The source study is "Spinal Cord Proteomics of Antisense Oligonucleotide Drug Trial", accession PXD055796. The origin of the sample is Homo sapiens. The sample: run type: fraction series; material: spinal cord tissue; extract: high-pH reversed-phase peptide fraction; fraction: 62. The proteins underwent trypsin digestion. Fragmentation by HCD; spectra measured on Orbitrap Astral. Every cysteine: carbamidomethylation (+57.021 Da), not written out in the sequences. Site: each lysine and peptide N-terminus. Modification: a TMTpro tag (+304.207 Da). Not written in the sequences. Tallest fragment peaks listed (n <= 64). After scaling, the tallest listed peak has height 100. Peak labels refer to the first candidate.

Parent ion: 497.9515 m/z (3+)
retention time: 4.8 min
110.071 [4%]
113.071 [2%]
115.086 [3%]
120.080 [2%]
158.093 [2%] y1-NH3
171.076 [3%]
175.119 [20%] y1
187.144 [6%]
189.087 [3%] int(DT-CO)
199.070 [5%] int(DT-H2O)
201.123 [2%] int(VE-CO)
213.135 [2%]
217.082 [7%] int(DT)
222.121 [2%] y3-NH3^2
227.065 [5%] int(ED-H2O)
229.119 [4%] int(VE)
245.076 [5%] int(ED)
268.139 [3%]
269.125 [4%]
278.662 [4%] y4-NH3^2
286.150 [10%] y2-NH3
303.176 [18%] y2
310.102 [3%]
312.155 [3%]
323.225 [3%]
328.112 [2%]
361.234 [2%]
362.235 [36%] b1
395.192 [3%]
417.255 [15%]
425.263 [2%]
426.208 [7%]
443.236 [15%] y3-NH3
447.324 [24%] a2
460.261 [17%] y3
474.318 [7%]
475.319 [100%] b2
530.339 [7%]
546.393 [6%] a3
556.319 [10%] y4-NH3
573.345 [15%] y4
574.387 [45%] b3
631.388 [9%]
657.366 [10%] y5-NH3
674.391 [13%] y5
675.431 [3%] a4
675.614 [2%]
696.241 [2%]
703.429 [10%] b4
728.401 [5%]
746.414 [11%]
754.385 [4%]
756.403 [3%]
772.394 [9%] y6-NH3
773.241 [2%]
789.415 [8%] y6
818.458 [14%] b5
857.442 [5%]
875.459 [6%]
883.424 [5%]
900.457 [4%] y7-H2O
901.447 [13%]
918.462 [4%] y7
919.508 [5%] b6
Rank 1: GLVEDTLR(+0.98)QR
Confidence: fairly confident, 90%
Molecular formula: C57[13C]7H111N17[15N]2O21
Bond coverage: 9 of 9
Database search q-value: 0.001
Protein's organism: Homo sapiens
Order not fixed by the main ion series: none